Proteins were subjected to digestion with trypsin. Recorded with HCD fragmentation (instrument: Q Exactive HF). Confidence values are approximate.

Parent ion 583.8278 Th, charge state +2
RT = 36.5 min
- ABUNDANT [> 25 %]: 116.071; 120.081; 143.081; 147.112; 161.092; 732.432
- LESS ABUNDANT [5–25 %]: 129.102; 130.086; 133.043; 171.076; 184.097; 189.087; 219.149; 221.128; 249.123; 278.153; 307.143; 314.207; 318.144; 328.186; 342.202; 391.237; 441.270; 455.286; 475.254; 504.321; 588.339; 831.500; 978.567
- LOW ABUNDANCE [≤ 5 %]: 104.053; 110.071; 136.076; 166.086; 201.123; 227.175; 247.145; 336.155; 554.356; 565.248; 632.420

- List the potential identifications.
  STFVK(succ)LLMK, probability 99%

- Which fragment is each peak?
  147.112 is y1; 278.153 is y2; 391.237 is y3; 504.321 is y4; 732.432 is y5; 831.500 is y6; 978.567 is y7; 189.087 is b2; 336.155 is b3; 129.102 is y1-H2O; 130.086 is y1-NH3; 171.076 is b2-H2O; 318.144 is b3-H2O; 161.092 is a2; 219.149 is int. FV-CO; 221.128 is int. TF-CO; 227.175 is int. LL; 247.145 is int. FV; 249.123 is int. TF; 314.207 is int. K(succ)L-CO; 328.186 is int. VK(succ); 342.202 is int. K(succ)L; 441.270 is int. VK(succ)L; 455.286 is int. K(succ)LL; 475.254 is int. FVK(succ); 554.356 is int. VK(succ)LL; 588.339 is int. FVK(succ)L; 104.053 is imm. M; 120.081 is imm. F